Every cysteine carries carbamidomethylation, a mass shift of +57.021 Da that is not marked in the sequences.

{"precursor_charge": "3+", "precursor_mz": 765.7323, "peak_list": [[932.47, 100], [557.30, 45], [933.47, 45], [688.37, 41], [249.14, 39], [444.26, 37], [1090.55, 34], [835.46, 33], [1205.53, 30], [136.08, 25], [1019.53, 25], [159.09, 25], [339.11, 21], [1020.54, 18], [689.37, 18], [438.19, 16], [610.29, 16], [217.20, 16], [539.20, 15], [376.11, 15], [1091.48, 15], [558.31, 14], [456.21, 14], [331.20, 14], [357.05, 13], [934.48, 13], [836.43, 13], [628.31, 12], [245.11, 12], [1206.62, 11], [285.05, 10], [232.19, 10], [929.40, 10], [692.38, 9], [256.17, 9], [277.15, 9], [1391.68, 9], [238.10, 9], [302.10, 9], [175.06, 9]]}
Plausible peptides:
  YIPSATVTAWDASPFMIIVGR (high, 99%)
Mods: none; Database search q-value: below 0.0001; Protein: Methyltransferase type 11 (Tery_4441, Q10WE6); Precursor neutral mass: 2294.175 Da; Stretches of unproven order: Y1-I2, P3-A9, W10-A12
Labelled peaks:
136.08 → imm Y
159.09 → imm W
175.06 → y1
232.19 → y2
249.14 → a2
277.15 → b2
331.20 → y3
444.26 → y4
557.30 → y5
558.31 → y5 iso1
688.37 → y6
689.37 → y6 iso1
835.46 → y7
836.43 → y7 iso1
932.47 → y8
933.47 → y8 iso1
1019.53 → y9
1020.54 → y9 iso1
1090.55 → y10 or b10
1205.53 → b11 or y11
1391.68 → y12

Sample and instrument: The sample analysed here came from Trichodesmium erythraeum IMS101. Sample details: strain: IMS101. The proteins had been digested by trypsin. MS/MS acquired on Orbitrap Fusion. Expect fragment mass errors of up to 0.5 m/z.